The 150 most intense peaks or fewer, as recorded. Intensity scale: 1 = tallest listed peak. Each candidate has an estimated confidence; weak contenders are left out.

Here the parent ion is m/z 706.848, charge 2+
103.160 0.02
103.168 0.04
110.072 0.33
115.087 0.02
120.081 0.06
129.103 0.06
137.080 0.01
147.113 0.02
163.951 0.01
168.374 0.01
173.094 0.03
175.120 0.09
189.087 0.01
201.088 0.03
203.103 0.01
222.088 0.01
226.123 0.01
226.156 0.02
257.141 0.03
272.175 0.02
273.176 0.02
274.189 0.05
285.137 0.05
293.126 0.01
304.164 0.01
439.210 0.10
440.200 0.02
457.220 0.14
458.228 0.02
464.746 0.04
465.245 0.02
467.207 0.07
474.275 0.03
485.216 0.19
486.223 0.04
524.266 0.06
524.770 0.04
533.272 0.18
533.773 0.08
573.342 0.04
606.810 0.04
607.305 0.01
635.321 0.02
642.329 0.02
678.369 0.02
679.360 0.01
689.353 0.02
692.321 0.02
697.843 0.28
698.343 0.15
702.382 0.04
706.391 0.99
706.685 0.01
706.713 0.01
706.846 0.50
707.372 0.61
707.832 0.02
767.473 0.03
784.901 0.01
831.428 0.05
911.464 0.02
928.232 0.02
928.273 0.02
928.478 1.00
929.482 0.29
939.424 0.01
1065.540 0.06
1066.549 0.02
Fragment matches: 110.072 imm(H), 120.081 imm(F), 173.094 a2, 175.120 y1, 201.088 b2, 257.141 int(FH-CO), 285.137 int(FH), 304.164 y2, 457.220 a4, 458.228 a4 13C, 464.746 y8++, 465.245 y8++ 13C, 467.207 b4-H2O, 474.275 y4, 485.216 b4, 486.223 b4 13C, 524.266 y9-H2O++, 524.770 y9-H2O++ 13C, 533.272 y9++, 533.773 y9++ 13C, 573.342 y5, 606.810 y10++, 642.329 y11++, 697.843 p-H2O++, 698.343 p-H2O++ 13C, 702.382 y6, 706.846 p++, 831.428 y7, 911.464 y8-NH3, 928.478 y8, 929.482 y8 13C, 939.424 b8, 1065.540 y9, 1066.549 y9 13C
Peptide matches:
#1 EAFHPEEVGLER - confident, 99%
Modifications: none | Molecular formula: C62H93N17O21 | Monoisotopic mass: 1411.6732 Da | Share of listed intensity explained: 64% | Cleavages seen: 10 of 11 | Termini: one end was not made by the enzyme | Order not fixed by the main ion series: G9-L10

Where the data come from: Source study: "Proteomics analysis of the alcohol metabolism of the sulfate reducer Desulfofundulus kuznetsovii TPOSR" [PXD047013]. Sample origin: Desulfofundulus sp. TPOSR. Recorded for this sample: strain: TPOSR (DSM 110707); genome: GCF_011393055.1; material: cells; treatment: methanol (20 mM) as electron donor; time: mid-exponential phase. The sample was digested using trypsin. MS instrument: Orbitrap Exploris 480 | fragmentation: HCD.